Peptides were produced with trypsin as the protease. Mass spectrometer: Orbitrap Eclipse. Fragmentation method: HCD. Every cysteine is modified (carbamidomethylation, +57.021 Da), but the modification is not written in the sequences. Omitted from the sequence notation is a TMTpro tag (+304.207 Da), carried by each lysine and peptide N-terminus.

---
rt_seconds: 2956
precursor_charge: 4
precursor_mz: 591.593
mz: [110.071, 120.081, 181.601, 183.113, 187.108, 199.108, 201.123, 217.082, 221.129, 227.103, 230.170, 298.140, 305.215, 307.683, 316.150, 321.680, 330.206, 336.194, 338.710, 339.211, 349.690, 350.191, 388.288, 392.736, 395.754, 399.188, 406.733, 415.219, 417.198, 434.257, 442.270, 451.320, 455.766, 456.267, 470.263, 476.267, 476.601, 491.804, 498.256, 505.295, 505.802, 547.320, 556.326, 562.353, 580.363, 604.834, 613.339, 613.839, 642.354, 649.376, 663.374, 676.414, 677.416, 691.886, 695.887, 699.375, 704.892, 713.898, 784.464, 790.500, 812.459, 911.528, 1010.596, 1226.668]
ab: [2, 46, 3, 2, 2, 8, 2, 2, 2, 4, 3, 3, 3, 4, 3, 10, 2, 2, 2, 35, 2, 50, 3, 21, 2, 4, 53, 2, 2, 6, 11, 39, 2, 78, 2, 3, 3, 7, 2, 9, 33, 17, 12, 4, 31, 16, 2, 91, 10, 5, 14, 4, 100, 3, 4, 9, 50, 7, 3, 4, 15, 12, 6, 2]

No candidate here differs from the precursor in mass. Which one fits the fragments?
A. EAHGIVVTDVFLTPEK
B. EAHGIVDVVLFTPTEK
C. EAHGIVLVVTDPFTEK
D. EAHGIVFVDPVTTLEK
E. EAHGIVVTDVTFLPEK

Answer: E
A count of matched b and y ions gives 20 for A, 12 for B, 13 for C, 12 for D and 23 for E.

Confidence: 99%
Explained peaks:
677.416  y3
613.839  b9 2+
456.267  b6 2+
406.733  b5 2+
704.892  b11-H2O 2+
350.191  b4 2+
120.081  imm. F
451.320  y1
339.211  y3 2+
505.802  b7 2+
580.363  y2
547.320  b8-H2O 2+
604.834  b9-H2O 2+
812.459  b5
663.374  b10 2+
911.528  b6
556.326  b8 2+
321.680  b3 2+
642.354  b3
699.375  b4
505.295  b2
199.108  PE-CO internal
713.898  b11 2+
1010.596  b7
434.257  b1
562.353  y2-H2O
227.103  PE internal
790.500  y4
298.140  VTD-H2O internal
305.215  tag ion
784.464  a5
316.150  VTD internal
110.071  imm. H
330.206  y3-H2O 2+
415.219  VVTD internal
395.754  y4 2+
183.113  VT-H2O internal
1226.668  b9
217.082  TD internal
417.198  TDVT internal
201.123  VT internal